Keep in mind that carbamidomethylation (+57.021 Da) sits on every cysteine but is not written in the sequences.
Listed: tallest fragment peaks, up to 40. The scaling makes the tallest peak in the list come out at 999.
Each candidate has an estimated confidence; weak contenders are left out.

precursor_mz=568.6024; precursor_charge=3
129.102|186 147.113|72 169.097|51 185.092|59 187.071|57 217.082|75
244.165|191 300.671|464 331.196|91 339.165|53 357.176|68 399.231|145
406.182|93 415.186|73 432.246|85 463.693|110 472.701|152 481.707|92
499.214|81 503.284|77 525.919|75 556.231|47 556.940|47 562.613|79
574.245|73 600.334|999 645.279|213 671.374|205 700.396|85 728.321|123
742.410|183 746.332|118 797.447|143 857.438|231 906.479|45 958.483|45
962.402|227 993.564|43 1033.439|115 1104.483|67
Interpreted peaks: 129.102 y1-H2O, 147.113 y1, 169.097 internal-AP, 185.092 internal-SP, 187.071 internal-EG, 217.082 internal-TD, 244.165 y2, 300.671 y6^2, 331.196 y3, 357.176 internal-PATS, 415.186 b9-H2O^2, 432.246 y4, 472.701 b10-H2O^2, 481.707 b10^2, 503.284 y5, 556.231 b6-H2O, 574.245 b6, 600.334 y6, 645.279 b7, 671.374 y7, 728.321 b8-H2O, 742.410 y8, 746.332 b8, 857.438 y9, 958.483 y10, 962.402 b10, 1033.439 b11, 1104.483 b12
Best hit: KEGDGSATTDAAPATSPK (fairly high)
Mods: none
Elemental formula: C69H114N20O30
Precursor error: -9.1 ppm
Explained intensity: 82%
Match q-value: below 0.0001
Organism: Mus musculus
Measured neutral mass: 1702.785 Da

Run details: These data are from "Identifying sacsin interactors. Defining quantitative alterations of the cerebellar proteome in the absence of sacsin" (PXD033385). Species in the dataset: Homo sapiens and Mus musculus. The study asks what sacsin, the protein lost in the neurodegenerative ataxia ARSACS, does in neurons. Endogenous sacsin was immunoprecipitated from SH-SY5Y cells differentiated into neurons, with SACS knockout cells as the negative control, to find its interactors. Label-free proteomics compared cerebella of 5-month-old Sacs knockout and wild-type mice (3 each, each injected twice). Recorded for this sample: strain: C57BL/6; material: cerebellum; genotype: wild type; extract: whole tissue lysate (8 M urea); method: Orbitrap Exploris 480. Cleaved with trypsin. Fragmented using HCD.